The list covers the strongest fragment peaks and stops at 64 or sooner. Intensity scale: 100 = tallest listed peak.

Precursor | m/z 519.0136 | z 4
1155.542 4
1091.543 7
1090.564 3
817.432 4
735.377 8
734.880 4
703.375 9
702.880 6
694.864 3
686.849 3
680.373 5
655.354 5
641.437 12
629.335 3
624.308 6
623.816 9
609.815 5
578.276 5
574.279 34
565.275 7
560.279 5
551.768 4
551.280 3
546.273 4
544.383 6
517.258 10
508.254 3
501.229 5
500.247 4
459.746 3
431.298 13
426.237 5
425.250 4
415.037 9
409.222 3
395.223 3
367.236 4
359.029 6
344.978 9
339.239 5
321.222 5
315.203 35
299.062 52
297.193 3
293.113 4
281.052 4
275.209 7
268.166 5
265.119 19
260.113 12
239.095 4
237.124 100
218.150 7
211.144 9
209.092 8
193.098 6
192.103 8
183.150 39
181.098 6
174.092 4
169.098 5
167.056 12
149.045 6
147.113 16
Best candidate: TYEPIPN(deam)GFRM(ox)VAHQPAK [85%]
Elemental formula: C93H141N25O27S
Calculated mass: 2072.0149 Da
Mass error: +5.0 ppm
Intensity explained: 34%
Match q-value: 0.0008
Annotated peaks: 147.113 (y1), 218.150 (y2), 237.124 (a2), 265.119 (b2), 297.193 (y3-H2O), 315.203 (y3), 425.250 (y4-H2O), 426.237 (y4-NH3), 629.335 (y11++), 686.849 (y12++), 703.375 (y13-CH4SO++), 735.377 (y13++)

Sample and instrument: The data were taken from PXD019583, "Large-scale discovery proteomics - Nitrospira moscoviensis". The sample comes from Nitrospira moscoviensis. Conditions of this sample: strain: M-1; genome: NZ_CP011801.1; material: cells; medium: NOB mineral salts medium with nitrite; setting: membrane bioreactor, steady state; extract: membrane protein fraction (DDM solubilised). Proteolysis was carried out with trypsin. Measurements were performed with Q Exactive as the instrument.